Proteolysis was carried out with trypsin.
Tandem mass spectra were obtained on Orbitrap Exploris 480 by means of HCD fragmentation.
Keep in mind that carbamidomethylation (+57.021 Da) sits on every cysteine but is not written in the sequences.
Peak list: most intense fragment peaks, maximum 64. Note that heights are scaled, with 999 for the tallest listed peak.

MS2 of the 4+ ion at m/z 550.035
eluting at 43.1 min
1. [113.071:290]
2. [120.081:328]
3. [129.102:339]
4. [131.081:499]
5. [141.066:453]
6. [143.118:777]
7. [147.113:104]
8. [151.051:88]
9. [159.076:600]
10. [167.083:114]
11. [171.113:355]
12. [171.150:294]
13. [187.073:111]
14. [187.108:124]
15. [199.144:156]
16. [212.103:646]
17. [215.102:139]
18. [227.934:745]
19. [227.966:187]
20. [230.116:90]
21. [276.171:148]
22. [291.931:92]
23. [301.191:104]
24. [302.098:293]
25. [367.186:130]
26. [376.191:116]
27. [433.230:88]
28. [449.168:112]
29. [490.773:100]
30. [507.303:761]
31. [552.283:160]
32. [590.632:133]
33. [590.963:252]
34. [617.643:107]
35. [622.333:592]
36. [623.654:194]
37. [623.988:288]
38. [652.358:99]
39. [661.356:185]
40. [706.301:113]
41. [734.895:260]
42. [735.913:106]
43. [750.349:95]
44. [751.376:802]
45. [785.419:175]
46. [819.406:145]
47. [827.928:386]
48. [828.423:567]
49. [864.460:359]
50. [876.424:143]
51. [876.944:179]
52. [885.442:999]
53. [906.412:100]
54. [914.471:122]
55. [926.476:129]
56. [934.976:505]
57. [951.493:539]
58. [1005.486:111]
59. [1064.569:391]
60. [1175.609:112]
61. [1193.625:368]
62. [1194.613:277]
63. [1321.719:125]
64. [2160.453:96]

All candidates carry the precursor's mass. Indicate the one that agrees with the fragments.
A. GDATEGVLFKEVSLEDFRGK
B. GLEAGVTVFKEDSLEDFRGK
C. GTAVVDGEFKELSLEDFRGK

Candidate C.

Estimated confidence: almost certain, 99%
What each peak is:
120.081	F immonium
129.102	y1-H2O
131.081	a2
141.066	b2-H2O
143.118	int AV-CO
147.113	y1
159.076	b2
171.113	int AV
171.150	int VV-CO
187.073	int GE
187.108	y2-NH3
199.144	int VV
212.103	b3-H2O
215.102	int VD
230.116	b3
276.171	int FK
302.098	int DGE
367.186	y6-H2O++
376.191	y6++
449.168	int DGEF
507.303	y4
552.283	y14+++
590.632	y15+++
590.963	y15+++ iso1
622.333	y5
623.654	y16+++
623.988	y16+++ iso1
652.358	y11-H2O++
661.356	y11++
734.895	y12++
751.376	y6
819.406	y14-NH3++
827.928	y14++
828.423	y14++ iso1
864.460	y7
876.424	b9
885.442	y15++
926.476	y16-NH3++
934.976	y16++
951.493	y8
1064.569	y9
1175.609	y10-H2O
1193.625	y10
1321.719	y11